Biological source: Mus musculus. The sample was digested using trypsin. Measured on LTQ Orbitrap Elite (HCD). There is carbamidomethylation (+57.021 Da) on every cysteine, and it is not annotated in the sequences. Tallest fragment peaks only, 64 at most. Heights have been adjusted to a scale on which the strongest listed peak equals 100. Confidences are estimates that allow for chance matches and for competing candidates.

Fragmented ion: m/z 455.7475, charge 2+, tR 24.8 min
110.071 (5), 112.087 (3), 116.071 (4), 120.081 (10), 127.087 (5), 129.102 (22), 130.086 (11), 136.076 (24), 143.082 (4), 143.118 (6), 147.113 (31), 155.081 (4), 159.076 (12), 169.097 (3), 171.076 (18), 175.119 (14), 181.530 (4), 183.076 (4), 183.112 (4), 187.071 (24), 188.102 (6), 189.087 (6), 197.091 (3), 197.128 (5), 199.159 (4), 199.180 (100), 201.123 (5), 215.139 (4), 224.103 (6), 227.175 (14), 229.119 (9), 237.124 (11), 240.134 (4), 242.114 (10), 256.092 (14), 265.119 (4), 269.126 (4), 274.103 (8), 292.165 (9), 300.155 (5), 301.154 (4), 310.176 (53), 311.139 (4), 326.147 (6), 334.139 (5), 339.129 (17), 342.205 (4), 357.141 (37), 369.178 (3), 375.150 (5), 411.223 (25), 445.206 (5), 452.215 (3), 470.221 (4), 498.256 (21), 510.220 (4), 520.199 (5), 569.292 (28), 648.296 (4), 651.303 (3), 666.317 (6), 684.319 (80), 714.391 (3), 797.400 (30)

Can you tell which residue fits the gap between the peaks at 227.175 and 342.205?
The gap comes to 115.030. The residue that fits is aspartate (D), residue mass 115.027.

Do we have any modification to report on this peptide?
No modifications to list.

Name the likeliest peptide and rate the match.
{"LLDASTYK": "99%"}

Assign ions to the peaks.
a2 (199.180); y6 (684.319); y2 (310.176); y1 (147.113); y7 (797.400); y5 (569.292); y3 (411.223); internal DA (187.071); immonium Y (136.076); y1-H2O (129.102); y4 (498.256); internal ST-H2O (171.076); internal DAS-H2O (256.092); b2 (227.175); internal AS (159.076); internal TY-CO (237.124); y1-NH3 (130.086); internal LD (229.119); y2-H2O (292.165); internal DAS (274.103); internal ST (189.087); internal LDA (300.155); internal LD-CO (201.123); internal DAST (375.150); internal TY (265.119); b3 (342.205)

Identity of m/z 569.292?
Ion y5 is the peak at m/z 569.292: the last 5 residues (ASTYK), charge 1+.

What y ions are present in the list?
y1, y2, y3, y4, y5, y6 and y7.

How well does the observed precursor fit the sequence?
From the calculated m/z, 455.7477, an error of -0.3 ppm follows.

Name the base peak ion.
m/z 199.180 is identified as a2, representing the first 2 residues (LL), charge 1+, minus CO.